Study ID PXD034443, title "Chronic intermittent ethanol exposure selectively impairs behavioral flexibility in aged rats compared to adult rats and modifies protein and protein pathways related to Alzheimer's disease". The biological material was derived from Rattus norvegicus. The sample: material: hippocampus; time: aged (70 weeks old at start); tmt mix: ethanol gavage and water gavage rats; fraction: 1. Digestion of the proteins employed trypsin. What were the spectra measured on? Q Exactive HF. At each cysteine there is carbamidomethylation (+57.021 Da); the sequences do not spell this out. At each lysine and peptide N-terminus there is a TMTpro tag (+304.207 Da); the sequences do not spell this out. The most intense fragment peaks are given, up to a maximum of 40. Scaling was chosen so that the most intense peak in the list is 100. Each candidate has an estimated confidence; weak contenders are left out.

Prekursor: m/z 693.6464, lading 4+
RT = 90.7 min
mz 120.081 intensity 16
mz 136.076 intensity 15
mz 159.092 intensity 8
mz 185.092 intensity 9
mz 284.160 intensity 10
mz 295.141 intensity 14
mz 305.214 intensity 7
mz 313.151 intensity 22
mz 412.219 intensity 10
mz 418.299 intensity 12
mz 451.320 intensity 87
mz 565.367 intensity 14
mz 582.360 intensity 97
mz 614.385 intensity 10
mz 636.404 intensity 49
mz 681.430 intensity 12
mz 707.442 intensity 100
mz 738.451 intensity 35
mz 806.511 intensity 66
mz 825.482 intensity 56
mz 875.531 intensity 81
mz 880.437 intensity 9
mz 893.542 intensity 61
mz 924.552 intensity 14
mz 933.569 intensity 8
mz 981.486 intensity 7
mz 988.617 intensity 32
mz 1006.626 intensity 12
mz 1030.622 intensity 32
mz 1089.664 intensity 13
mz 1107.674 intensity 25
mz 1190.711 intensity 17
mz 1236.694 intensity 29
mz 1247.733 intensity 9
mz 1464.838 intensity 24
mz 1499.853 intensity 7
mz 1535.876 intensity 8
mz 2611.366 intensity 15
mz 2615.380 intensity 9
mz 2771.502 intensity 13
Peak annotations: y1 +K = 451.320 | y2 +M = 582.360 | y3 +V = 681.430 | y4 +G = 738.451 | y5 +S = 825.482 | y6 +V = 924.552 | y9 +PSQ = 1236.694 | b1 +L = 418.299 | b2 +F = 565.367 | b3 +A = 636.404 | b4 +A = 707.442 | b5 +V = 806.511 | b6 +S = 893.542 | b7 +I = 1006.626 | b8 +T = 1107.674 | b12 = 1464.838 | b13 +A = 1535.876 | b6-H2O = 875.531 | b7-H2O = 988.617 | b8-H2O = 1089.664 | b9-H2O = 1190.711 | b10-H2O = 1247.733 | PS internal = 185.092 | PSQ-H2O internal = 295.141 | PSQ internal = 313.151 | PSQV internal = 412.219 | F immonium = 120.081 | cleaved tag = 305.214
Best candidate: LFAAVSITTGQAAPSQVSGVMK (confidence 99%)
Modified residues: only the fixed ones
Theoretical neutral mass: 2770.5548 Da
Precursor error: +0.6 ppm
Bonds covered: 16 of 21
Protein: Ephrin type-A receptor 7 (Epha7, P54759)
Precursor neutral mass: 2770.556 Da
Order not fixed by the main ion series: T9-A12, P14-Q16
Probable second peptide in the scan: DPTFDTITYEWAPPGVTQK (4+, m/z 694.37): b5 = 880.437 | y6 = 933.569 | b6 = 981.486 | y7 = 1030.622